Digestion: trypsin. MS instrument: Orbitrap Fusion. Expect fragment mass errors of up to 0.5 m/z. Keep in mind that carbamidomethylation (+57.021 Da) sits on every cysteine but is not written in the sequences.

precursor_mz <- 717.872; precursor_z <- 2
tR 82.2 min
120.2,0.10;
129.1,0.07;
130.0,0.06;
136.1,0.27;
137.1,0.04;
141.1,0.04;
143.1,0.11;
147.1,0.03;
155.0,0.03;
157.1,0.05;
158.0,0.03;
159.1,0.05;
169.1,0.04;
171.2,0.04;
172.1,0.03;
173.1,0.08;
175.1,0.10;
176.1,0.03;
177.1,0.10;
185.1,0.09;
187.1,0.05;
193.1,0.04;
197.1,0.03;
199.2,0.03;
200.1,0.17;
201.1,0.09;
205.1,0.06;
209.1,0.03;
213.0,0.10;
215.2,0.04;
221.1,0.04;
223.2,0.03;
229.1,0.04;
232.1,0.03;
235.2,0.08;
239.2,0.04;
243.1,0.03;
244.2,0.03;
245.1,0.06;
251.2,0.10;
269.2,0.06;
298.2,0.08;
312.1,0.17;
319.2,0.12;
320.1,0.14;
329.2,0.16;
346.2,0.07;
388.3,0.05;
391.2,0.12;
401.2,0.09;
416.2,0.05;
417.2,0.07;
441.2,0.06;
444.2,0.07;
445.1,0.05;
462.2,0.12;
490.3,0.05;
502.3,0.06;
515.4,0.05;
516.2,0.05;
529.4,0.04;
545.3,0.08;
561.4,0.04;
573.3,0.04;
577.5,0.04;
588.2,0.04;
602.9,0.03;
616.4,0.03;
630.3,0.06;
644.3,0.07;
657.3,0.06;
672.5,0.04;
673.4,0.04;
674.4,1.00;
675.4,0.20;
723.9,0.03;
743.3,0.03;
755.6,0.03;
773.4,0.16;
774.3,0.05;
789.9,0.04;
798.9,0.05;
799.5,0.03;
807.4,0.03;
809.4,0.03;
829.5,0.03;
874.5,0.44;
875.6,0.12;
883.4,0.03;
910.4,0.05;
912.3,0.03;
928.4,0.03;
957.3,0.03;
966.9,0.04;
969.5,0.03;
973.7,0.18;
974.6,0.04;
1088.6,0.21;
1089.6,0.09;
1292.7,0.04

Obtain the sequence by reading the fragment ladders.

At charge 2+, a precursor m/z of 717.872 gives a neutral mass of 1433.729 Da.

The y series is read from the C-terminus and starts from water plus a proton (19.018):
y1 175.1: +156.1 = R
y2 232.1: +57.0 = G
y? 674.4: +442.3 = a gap that this step does not resolve
y? 773.4: +99.0 = V
y? 874.5: +101.1 = T
y? 973.7: +99.2 = V
y? 1088.6: +114.9 = D
y? 1292.7: +204.1 = a gap that fits F + G, or G + M(+15.99) (order open)
From the end of the y ladder to the whole peptide (MH+): 142.0 = tentatively A + A

The b ladder begins at 1.007 (a proton) and is read from the N-terminus:
b2 143.1: +142.1 = tentatively A + A
b3 200.1: +57.0 = G
b5 462.2: +262.1 = a gap that fits D + F, or D + M(+15.99), or M + M, or V + Y (order open)
b6 561.4: +99.2 = V

The complement of y 1088.6 lies 147.0 from b 200.1: F

The steps fix [142.1 Da]GFDVTV[442.3 Da]GR, where a mass stands for residues that they leave open.

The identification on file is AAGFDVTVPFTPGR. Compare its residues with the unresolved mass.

Gap 142.1 -> AA (142.074)
Gap 442.3 -> PFTP (442.222)
The peptide's calculated mass is 1433.730 Da.

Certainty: confident
Annotation: 120.2: immonium F | 143.1: b(2) | 157.1: y(1)-H2O | 175.1: y(1) | 200.1: b(3) | 215.2: y(2)-NH3 | 232.1: y(2) | 312.1: y(3)-NH3 | 319.2: a(4) | 329.2: y(3) or b(4)-H2O | 444.2: b(5)-H2O | 462.2: b(5) | 545.3: y(10)++ | 561.4: b(6) | 644.3: b(7)-H2O | 657.3: y(6)-NH3 | 674.4: y(6) | 675.4: y(6) 13C | 743.3: b(8)-H2O | 773.4: y(7) | 774.3: y(7) 13C | 874.5: y(8) | 875.6: y(8) 13C | 973.7: y(9) | 974.6: y(9) 13C | 1088.6: y(10) | 1089.6: y(10) 13C | 1292.7: y(12)